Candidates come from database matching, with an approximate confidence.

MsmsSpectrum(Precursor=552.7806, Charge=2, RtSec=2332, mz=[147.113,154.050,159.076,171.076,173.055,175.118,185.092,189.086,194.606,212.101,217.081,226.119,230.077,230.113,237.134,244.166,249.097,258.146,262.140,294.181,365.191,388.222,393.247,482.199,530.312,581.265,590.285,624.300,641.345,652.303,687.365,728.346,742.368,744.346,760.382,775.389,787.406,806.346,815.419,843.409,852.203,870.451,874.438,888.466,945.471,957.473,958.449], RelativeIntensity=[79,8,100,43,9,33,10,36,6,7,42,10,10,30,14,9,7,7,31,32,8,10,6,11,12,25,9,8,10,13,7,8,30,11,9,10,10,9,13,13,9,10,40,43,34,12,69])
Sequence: SAASEQHVFK isolated at M+1 (confidence 85%); alternatively SELEREVDK (confidence 10%)
More than one sequence is compatible with the scan.
PTMs: none
Calculated monoisotopic mass: 1102.5407 Da
Explained intensity: 39%
Backbone bonds with an ion: 7 of 9
Assignments (first sequence):
y1	147.11
b2	159.08
b3-H2O	212.10
b3	230.11
y2	294.18
int(QHV)	365.19
y3	393.25
int(SEQH)	482.20
y4	530.31
y5-NH3	641.35
y6	787.41
y7	874.44
y8	945.47

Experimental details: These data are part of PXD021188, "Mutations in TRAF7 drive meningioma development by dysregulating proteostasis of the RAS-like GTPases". Organism(s): Homo sapiens. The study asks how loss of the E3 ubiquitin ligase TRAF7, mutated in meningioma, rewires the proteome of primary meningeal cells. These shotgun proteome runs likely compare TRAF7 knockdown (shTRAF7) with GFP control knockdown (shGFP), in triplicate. Recorded for this sample: material: primary meningeal cells; extract: tryptic digest, total proteome. The proteins had been digested by trypsin. MS used: Q Exactive HF.